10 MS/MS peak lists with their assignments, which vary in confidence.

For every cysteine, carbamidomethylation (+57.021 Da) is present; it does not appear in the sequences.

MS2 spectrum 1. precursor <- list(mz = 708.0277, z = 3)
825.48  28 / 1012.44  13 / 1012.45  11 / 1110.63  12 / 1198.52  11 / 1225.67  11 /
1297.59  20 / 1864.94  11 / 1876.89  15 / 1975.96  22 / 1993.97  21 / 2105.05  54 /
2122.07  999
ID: KEEEHMIDWVEK[hydroxyisobutyryl]HVVK, 0.35; or something else, 0.65
Fragment ions: 825.48 = y6 | 1110.63 = y8 +WV | 1225.67 = y9 +D | 1864.94 = y14 | 1993.97 = y15 +E | 1012.44 = b8 | 1198.52 = b9 +W | 1297.59 = b10 +V | 1876.89 = b14 | 1975.96 = b15 +V | 2122.07 = precursor

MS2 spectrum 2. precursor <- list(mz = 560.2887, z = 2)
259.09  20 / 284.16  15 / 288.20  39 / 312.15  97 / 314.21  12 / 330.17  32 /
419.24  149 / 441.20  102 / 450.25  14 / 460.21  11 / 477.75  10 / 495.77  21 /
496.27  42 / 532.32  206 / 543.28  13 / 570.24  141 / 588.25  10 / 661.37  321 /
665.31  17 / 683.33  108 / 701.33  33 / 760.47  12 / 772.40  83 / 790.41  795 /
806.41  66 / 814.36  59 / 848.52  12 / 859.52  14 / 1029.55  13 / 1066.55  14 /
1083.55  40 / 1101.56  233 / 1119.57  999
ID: EK[Lactyl]EELMLR, 0.90
Bonds covered: 6 of 7
Protein's organism: Mus musculus
Fragment ions: 288.20 = y2 +LR | 419.24 = y3 +M | 532.32 = y4 +L | 661.37 = y5 +E | 790.41 = y6 +E | 495.77 = y7^2 +K[Lactyl] | 330.17 = b2 +EK[Lactyl] | 588.25 = b4 +EE | 701.33 = b5 +L | 772.40 = y6-H2O | 312.15 = b2-H2O | 441.20 = b3-H2O | 570.24 = b4-H2O | 683.33 = b5-H2O | 814.36 = b6-H2O | 1119.57 = precursor | 259.09 = internal EE

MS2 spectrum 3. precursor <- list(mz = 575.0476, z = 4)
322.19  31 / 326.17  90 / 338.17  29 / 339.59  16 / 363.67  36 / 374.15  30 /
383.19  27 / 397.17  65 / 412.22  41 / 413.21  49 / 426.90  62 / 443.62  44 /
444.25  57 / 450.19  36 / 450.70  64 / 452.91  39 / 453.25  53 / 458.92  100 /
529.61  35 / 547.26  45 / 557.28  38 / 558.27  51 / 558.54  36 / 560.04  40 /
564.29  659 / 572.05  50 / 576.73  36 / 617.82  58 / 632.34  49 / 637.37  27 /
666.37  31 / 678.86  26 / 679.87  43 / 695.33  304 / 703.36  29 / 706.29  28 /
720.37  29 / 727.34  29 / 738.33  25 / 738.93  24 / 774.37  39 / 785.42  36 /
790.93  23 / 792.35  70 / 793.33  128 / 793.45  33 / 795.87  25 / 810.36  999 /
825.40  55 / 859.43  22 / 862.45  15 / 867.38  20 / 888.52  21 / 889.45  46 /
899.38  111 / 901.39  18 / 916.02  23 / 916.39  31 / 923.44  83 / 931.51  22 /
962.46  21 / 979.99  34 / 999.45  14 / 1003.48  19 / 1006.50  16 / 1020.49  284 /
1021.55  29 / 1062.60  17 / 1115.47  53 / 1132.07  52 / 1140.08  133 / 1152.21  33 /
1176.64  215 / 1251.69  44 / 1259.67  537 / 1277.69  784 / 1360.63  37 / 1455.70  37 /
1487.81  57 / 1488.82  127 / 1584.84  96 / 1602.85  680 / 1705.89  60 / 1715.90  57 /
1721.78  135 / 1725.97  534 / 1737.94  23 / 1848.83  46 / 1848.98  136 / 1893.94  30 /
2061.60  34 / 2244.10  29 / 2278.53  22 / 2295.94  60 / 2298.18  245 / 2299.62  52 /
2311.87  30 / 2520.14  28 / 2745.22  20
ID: EK[hydroxyisobutyryl]LPVHKSGNTPLDMNQFR, 0.40; or something else, 0.60
Fragment ions: 322.19 = y2 +FR | 564.29 = y4 +NQ | 695.33 = y5 +M | 810.36 = y6 +D | 923.44 = y7 +L | 1020.49 = y8 +P | 1062.60 = b9 | 1176.64 = b10 +N | 1277.69 = b11 +T | 458.92 = b12^3 +P | 1487.81 = b13 +L | 1602.85 = b14 +D | 547.26 = y4-NH3 | 792.35 = y6-H2O | 793.33 = y6-NH3 | 397.17 = y6-NH3^2 | 1003.48 = y8-NH3 | 326.17 = b2-H2O | 1259.67 = b11-H2O | 678.86 = b12-H2O^2 | 1584.84 = b14-H2O | 1715.90 = b15-H2O | 979.99 = b17-NH3^2 | 374.15 = internal MNQ

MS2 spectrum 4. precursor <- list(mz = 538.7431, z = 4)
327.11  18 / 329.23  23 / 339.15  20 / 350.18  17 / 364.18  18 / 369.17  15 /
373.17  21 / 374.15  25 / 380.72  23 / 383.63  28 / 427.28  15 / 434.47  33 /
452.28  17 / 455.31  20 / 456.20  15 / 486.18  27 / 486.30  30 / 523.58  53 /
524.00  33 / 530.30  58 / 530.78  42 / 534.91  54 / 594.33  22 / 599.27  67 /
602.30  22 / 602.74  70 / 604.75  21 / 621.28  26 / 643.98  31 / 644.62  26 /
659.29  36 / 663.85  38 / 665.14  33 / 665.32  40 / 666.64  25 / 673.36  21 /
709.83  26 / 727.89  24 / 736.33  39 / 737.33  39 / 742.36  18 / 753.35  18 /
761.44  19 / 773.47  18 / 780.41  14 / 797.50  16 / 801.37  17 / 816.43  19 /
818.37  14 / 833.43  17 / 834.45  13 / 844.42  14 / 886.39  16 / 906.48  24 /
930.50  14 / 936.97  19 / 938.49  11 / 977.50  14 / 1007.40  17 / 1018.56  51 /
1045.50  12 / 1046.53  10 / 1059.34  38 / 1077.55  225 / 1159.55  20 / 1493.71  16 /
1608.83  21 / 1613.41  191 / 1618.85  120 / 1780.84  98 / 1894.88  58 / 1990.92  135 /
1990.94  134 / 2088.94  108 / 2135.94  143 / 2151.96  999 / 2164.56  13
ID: unknown

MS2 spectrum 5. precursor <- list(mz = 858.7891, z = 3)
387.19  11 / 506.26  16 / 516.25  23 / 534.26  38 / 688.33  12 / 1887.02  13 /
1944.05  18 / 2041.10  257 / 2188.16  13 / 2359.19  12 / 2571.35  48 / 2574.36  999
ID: ALDSFPGPPK[hydroxyisobutyryl]HWLFGHALEIQK, 0.30; or something else, 0.70
Fragment ions: 1887.02 = y15 | 1944.05 = y16 +G | 2041.10 = y17 +P | 2188.16 = y18 +F | 387.19 = b4 | 534.26 = b5 +F | 688.33 = b7 +PG | 516.25 = b5-H2O | 506.26 = a5 | 2574.36 = precursor

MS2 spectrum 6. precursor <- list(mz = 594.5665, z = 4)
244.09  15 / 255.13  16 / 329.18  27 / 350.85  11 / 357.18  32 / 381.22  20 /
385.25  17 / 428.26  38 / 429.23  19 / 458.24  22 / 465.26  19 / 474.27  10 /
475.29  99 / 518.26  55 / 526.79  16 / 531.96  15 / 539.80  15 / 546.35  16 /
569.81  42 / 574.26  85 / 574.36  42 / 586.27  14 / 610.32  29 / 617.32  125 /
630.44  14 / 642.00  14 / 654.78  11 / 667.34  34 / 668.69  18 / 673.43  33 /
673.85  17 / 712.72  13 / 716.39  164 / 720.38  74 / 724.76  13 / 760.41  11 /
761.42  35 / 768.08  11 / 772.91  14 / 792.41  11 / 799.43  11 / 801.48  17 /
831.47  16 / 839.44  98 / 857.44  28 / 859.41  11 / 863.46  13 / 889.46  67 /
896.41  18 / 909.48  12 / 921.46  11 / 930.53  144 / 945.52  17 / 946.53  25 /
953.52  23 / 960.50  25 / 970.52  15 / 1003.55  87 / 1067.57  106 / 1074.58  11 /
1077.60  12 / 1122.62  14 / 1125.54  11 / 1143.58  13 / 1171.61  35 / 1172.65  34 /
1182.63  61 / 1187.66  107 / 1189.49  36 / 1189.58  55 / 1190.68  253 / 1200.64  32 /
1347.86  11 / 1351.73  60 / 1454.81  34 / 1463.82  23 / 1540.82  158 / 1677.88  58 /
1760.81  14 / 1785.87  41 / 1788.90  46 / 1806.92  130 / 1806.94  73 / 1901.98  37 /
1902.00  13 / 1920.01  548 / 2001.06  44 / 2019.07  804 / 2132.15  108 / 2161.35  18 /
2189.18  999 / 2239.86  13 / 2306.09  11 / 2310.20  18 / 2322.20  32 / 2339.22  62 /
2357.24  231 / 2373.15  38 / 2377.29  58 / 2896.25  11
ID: GEGLVLEHSTK[hydroxyisobutyryl]APLHQQAAFR, 0.80; or something else, 0.20
Fragment ions: 720.38 = y6 | 857.44 = y7 +H | 429.23 = y7^2 | 970.52 = y8 +L | 1067.57 = y9 +P | 569.81 = y10^2 +A | 1540.82 = y13 +STK[hydroxyisobutyryl] | 1677.88 = y14 +H | 839.44 = y14^2 | 1806.92 = y15 +E | 1920.01 = y16 +L | 960.50 = y16^2 | 2019.07 = y17 +V | 2132.15 = y18 +L | 2189.18 = y19 +G | 244.09 = b3 +GEG | 357.18 = b4 +L | 1788.90 = y15-H2O | 1902.00 = y16-H2O | 2001.06 = y17-H2O | 610.32 = b11-H2O^2 | 329.18 = a4

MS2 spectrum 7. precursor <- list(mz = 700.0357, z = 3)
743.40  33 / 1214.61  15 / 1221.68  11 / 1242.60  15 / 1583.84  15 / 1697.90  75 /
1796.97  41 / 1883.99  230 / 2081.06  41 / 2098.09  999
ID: DVSVNYK[Lactyl]HNLIEVRPDK, 0.35; or something else, 0.65
Fragment ions: 743.40 = y6 | 1583.84 = y12 | 1697.90 = y13 +N | 1796.97 = y14 +V | 1883.99 = y15 +S | 1242.60 = b10 | 1214.61 = a10 | 2098.09 = precursor

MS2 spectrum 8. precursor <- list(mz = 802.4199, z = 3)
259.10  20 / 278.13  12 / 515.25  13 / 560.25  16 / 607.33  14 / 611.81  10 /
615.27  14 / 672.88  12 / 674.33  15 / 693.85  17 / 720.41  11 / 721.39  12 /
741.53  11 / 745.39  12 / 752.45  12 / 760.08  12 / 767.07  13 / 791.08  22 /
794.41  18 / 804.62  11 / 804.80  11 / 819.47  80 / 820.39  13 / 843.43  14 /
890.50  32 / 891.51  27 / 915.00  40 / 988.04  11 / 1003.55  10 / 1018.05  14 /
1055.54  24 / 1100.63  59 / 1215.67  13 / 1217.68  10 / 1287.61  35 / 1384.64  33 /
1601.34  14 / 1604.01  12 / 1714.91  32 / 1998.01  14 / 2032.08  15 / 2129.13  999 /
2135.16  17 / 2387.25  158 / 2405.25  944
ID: EFPGFLENQKDPLAVDK[hydroxyisobutyryl]IMK, 0.85; or something else, 0.15
Bonds covered: 10 of 19
Protein's organism: Mus musculus
Fragment ions: 819.47 = y6 | 890.50 = y7 +A | 1100.63 = y9 +PL | 1215.67 = y10 +D | 1714.91 = y14 | 988.04 = y16^2 +FL | 2032.08 = y17 +G | 2129.13 = y18 +P | 820.39 = b7 | 843.43 = b15^2 | 560.25 = b5-H2O | 1287.61 = b11-H2O | 1384.64 = b12-H2O | 1998.01 = b17-NH3 | 1055.54 = b18-H2O^2 | 2405.25 = precursor

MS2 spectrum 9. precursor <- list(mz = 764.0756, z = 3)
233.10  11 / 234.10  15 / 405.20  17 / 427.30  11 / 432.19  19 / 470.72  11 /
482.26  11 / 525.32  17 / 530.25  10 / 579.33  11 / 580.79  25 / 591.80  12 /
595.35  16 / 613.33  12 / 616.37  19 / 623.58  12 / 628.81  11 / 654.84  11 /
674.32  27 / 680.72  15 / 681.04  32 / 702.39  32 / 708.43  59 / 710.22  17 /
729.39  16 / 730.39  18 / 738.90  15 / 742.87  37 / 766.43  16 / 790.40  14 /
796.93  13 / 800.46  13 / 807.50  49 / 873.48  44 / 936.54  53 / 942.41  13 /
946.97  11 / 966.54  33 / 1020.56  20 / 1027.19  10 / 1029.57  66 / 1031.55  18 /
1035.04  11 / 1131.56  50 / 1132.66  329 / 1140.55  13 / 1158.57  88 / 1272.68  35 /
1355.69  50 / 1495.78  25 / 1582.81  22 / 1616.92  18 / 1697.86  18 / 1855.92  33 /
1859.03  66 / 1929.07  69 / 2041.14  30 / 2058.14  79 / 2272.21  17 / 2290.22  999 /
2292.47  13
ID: TMQALEFHTVPVEVLAK[hydroxyisobutyryl]YK, 0.85; or something else, 0.15
Bonds covered: 10 of 18
Protein's organism: Mus musculus
Fragment ions: 595.35 = y4 | 708.43 = y5 +L | 807.50 = y6 +V | 936.54 = y7 +E | 1132.66 = y9 +PV | 616.37 = y10^2 +V | 1616.92 = y13 +FHT | 873.48 = y14^2 +E | 1859.03 = y15 +L | 2058.14 = y17 +QA | 1029.57 = y17^2 | 233.10 = b2 +TM | 432.19 = b4 +QA | 674.32 = b6 +LE | 530.25 = b9^2 +FHT | 1158.57 = b10 +V | 1582.81 = b14 | 800.46 = y13-NH3^2 | 1020.56 = y17-H2O^2 | 470.72 = b8-H2O^2 | 1140.55 = b10-H2O | 2290.22 = precursor

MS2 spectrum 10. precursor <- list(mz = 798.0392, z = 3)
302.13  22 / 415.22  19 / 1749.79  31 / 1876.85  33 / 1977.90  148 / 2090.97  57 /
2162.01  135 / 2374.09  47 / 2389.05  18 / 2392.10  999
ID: TEAITQDNGGSHFSWAK[hydroxyisobutyryl]EAEK, 0.35; or something else, 0.65
Fragment ions: 1876.85 = y16 | 1977.90 = y17 +T | 2090.97 = y18 +I | 2162.01 = y19 +A | 302.13 = b3 +TEA | 415.22 = b4 +I | 2392.10 = precursor

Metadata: The biological material was derived from Mus musculus. The proteins were cleaved with trypsin. Spectra were acquired on timsTOF Pro. Fragment peaks have been charge-reduced to 1+ wherever their charge could be determined.